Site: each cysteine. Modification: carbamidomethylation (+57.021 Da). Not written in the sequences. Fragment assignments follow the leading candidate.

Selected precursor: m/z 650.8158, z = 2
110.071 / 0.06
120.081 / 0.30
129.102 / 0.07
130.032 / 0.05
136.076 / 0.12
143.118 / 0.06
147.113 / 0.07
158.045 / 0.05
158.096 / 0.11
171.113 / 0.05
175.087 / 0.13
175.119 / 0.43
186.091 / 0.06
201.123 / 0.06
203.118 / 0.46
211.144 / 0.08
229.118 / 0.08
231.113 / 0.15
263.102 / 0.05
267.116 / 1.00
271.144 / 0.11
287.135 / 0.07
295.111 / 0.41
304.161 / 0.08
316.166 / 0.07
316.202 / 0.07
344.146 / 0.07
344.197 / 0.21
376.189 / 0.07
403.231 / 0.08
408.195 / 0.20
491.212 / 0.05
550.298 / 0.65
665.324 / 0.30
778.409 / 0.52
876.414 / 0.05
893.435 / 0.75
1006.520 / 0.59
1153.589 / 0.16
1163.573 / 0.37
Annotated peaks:
- imm(F), 120.081
- y1, 175.119
- LD-CO internal, 201.123
- LD internal, 229.118
- b2-CH4SO, 231.113
- DF internal, 263.102
- a2, 267.116
- y2-NH3, 287.135
- b2, 295.111
- y2, 304.161
- DLD internal, 344.146
- b3-CH4SO, 344.197
- FLD internal, 376.189
- y3, 403.231
- b3, 408.195
- DLDF internal, 491.212
- y4, 550.298
- y5, 665.324
- y6, 778.409
- y7-NH3, 876.414
- y7, 893.435
- y8, 1006.520
- y9, 1153.589
Potential peptides:
  M(ox)FLDLDFVER | 99%
Modified residues: oxidation on M1
Calculated mass: 1299.6169 Da
Bond coverage: 9 of 9

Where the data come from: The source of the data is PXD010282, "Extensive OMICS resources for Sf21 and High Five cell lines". The study's record names Spodoptera frugiperda and Trichoplusia ni. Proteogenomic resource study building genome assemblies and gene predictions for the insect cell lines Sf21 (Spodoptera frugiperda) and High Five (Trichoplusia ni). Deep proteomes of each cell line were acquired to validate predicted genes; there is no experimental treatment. Sample conditions: strain: Sf21; material: cells; extract: tryptic peptides, high pH reversed-phase prefractionated; method: MaxQuant Andromeda peak list, HCD FTMS. enzyme=trypsin. The software merged each recognised isotope cluster into one peak at charge 1.